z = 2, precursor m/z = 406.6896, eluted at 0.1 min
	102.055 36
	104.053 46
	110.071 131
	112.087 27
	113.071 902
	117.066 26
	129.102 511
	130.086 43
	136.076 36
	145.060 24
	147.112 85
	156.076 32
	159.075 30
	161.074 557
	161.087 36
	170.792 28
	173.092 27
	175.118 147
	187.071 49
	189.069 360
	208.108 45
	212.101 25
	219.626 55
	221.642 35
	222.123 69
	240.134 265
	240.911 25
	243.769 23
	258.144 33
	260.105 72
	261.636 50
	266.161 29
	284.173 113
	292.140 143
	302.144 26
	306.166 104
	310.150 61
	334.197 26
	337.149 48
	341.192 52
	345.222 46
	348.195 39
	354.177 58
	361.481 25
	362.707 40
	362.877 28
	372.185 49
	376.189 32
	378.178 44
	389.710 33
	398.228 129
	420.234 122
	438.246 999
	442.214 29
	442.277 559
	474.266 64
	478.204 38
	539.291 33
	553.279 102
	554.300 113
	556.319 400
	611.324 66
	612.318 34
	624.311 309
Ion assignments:
104.053 → immonium M
110.071 → immonium H
129.102 → y1-H2O
130.086 → y1-NH3
147.112 → y1
161.074 → a2
189.069 → b2
219.626 → y4++
260.105 → b3
266.161 → y2-H2O
284.173 → y2
292.140 → PGH internal
341.192 → y3
378.178 → y7++
420.234 → y4-H2O
438.246 → y4
553.279 → y5
624.311 → y6
Peptide call: GMADPGHK
Match confidence: 0.99
Close rivals: nothing close
Mods: none
Backbone bonds with an ion: 7 of 7
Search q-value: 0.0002
Observed mass: 811.365 Da
Order not fixed by the main ion series: none

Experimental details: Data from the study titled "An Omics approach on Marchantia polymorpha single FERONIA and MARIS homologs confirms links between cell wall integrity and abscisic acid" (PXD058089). Taxon: Marchantia polymorpha. Recorded for this sample: run type: fraction series; material: thallus with rhizoids; pooled conditions: Tak-1, Tak-2, Mpfer-1, Mpmri-1; extract: strong cation exchange fractionation; fraction: SCX fraction 7. The proteins were cleaved with trypsin. Instrument: Q Exactive Plus, HCD.